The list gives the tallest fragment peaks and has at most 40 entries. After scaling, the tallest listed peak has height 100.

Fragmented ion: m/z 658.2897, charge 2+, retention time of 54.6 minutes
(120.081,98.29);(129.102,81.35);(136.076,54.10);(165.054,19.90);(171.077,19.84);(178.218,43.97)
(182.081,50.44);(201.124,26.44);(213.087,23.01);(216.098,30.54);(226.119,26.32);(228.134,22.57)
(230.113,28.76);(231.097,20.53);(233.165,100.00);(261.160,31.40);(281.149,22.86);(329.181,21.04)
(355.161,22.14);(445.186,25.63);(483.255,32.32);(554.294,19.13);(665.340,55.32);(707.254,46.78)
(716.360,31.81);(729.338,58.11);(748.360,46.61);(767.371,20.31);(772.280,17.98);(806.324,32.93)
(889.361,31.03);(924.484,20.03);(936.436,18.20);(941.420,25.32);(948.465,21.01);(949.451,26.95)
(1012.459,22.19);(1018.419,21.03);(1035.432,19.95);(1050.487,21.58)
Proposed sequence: LTDM(ox)DDVTQVY
Reliability: 90%
PTMs: oxidation on M4
Molecular formula: C55H86N12O23S
Monoisotopic mass: 1314.5649 Da
Matched intensity: 21%
Bonds covered: 4 of 10
Precursor neutral mass: 1314.565 Da
Order taken from the database: L1-D6, T8-Q9
Peaks accounted for: y1 (182.081), y2 (281.149), b6 (707.254), b7 (806.324), b9 (1035.432), b8-H2O (889.361), internal VTQ (329.181), immonium Y (136.076)

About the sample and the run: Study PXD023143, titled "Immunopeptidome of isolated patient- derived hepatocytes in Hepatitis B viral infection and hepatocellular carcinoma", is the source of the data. Organism: Homo sapiens. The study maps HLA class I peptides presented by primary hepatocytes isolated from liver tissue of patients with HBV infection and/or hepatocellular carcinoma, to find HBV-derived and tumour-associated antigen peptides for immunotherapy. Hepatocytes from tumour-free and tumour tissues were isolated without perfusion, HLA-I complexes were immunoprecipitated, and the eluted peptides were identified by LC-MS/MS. Sample details: extract: HLA-I bound peptides (immunoprecipitation). Keep in mind that nobody digested this sample with a protease before measuring it. Spectra were acquired by HCD fragmentation; the instrument was Orbitrap Fusion Lumos.